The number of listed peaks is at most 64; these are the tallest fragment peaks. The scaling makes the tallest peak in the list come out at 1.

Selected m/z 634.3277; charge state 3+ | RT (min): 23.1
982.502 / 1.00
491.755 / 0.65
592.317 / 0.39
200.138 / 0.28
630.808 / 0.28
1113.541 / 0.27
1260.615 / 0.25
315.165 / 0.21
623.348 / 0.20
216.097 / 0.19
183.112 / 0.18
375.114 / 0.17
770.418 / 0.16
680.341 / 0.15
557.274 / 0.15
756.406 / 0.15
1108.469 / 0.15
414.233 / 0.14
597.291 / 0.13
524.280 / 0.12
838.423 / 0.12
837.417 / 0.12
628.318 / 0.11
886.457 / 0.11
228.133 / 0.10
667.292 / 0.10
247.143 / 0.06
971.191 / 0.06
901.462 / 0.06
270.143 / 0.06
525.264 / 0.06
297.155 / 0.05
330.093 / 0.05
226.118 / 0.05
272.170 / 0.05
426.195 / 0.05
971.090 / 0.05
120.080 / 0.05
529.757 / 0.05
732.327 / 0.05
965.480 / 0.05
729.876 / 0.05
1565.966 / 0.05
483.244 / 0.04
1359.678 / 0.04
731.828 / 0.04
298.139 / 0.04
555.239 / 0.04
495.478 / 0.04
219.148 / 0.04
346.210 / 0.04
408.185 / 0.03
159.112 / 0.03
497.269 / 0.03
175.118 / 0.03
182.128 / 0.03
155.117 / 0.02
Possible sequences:
#1 QVSQVVFMPEQNKNPR (high, 99%)
Formula: C82H133N25O25S
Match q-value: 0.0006
Order not shown by the fragments: Q1-V2, P9-E10, Q11-N14
Annotation:
982.502	y8
491.755	y8(2+)
200.138	a2
630.808	y10(2+)
1113.541	y9
1260.615	y10
315.165	b3
623.348	b6-H2O
216.097	SQ internal
770.418	b7-H2O
680.341	y11(2+)
557.274	y9(2+)
756.406	y6
414.233	VSQV internal
524.280	b5-H2O
837.417	y14(2+)
628.318	parent-H2O(3+)
228.133	b2
247.143	VF internal
901.462	b8-H2O
525.264	b5-NH3
297.155	b3-H2O
272.170	y2
426.195	b4-NH3
120.080	imm F
965.480	y8-NH3
729.876	y12(2+)
483.244	y8-NH3(2+)
1359.678	y11
298.139	b3-NH3
219.148	VF-CO internal
346.210	VVF internal
175.118	y1

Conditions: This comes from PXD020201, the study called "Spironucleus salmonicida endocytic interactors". Material from Spironucleus salmonicida was analysed. Experimental condition: extract: native anti-HA co-immunoprecipitation eluate. Proteolysis was carried out with trypsin. Measurements were performed with Orbitrap Fusion Lumos as the instrument.